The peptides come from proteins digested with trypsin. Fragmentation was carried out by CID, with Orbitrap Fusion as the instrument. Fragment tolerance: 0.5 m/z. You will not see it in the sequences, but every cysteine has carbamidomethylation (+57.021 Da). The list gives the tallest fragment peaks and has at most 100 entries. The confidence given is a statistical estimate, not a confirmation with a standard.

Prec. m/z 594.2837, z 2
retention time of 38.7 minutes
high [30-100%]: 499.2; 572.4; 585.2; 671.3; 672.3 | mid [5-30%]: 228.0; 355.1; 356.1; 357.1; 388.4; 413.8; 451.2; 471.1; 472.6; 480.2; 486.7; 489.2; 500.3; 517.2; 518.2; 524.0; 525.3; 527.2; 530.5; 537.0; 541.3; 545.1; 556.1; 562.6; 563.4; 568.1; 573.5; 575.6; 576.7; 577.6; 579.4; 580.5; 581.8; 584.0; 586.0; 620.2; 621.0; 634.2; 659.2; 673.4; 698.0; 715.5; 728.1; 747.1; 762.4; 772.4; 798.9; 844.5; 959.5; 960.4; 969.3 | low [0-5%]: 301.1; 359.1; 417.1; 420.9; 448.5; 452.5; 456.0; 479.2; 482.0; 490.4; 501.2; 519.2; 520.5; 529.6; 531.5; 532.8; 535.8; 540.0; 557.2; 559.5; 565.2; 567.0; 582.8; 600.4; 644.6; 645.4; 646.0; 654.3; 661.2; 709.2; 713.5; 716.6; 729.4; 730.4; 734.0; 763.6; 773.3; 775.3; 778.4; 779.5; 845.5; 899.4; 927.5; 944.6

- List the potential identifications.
  ESGGWPGEVNR
Confidence in the match: almost certain

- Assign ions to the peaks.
  y3 = 388.4 | a5 = 489.2 | b5-H2O or y4-H2O = 499.2 | y4 or b5 = 517.2 | prec-H2O^2 = 585.2 | y6 = 671.3 | y6 isotope = 672.3 | b9 = 899.4

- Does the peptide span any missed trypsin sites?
  No, none.